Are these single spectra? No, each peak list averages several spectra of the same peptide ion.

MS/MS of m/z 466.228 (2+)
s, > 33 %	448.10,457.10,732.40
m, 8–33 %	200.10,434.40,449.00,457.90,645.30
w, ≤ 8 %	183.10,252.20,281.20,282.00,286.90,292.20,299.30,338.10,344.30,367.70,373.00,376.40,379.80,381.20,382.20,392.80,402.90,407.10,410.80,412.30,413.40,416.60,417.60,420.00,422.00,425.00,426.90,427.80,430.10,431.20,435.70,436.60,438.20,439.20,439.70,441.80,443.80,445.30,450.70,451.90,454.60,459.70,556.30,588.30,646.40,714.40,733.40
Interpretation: AQSGPDASAK, high, 98%
Modifications: none; Intensity explained: 47%; Backbone bonds with an ion: 4 of 9; Taxon: Schizosaccharomyces pombe
Identified fragments: b(2)-NH3 at 183.10, b(2) at 200.10, y(4) at 376.40, parent-H2O^2 at 457.10, b(6) at 556.30, y(6) at 588.30, y(7) at 645.30, y(7) iso1 at 646.40, y(8) at 732.40, y(8) iso1 at 733.40

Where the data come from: Taxonomy: Schizosaccharomyces pombe. Fragmentation mode: CID. Fragment masses are of low resolution, good to about 0.5 m/z.